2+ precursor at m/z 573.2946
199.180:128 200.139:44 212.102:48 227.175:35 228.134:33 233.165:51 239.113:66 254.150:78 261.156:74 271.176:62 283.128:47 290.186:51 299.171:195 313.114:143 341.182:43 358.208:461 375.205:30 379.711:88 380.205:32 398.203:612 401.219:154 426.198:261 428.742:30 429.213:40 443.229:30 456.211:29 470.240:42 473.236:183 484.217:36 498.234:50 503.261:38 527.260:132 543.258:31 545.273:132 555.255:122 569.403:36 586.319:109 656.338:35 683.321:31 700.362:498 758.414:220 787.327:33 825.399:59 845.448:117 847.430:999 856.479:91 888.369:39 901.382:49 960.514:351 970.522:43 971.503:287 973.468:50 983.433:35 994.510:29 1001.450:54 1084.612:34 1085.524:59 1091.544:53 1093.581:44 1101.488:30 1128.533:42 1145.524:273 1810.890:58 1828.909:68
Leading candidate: ANIFNLDPNK (probable)
Calculated monoisotopic mass: 1144.5877 Da
Precursor error: -11.4 ppm
Matched intensity: 44%
Organism: Flavobacterium johnsoniae
Termini: one end was not made by the enzyme
Annotation:
y2 261.156
y3 358.208
y4 473.236
y5 586.319
y6 700.362
y7 847.430
y8 960.514
b3 299.171
y3-NH3 341.182
y4-NH3 456.211
b4-NH3 429.213
b5-NH3 543.258
b6-NH3 656.338
a3 271.176
internal-NI-CO 200.139
internal-PN 212.102
internal-NI 228.134
internal-NIF 375.205

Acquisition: This sample is of Flavobacterium johnsoniae origin. Sample details: strain: CJ1827 (streptomycin-resistant derivative of ATCC 17061); material: cell lysate; medium: Casitone Yeast Extract (CYE); extract: anti-GFP co-immunoprecipitation after DSSO cross-linking. The digesting enzyme was trypsin. The measurements were made on Q Exactive Plus. Fragments with a clear isotope pattern were recalculated as singly charged ions.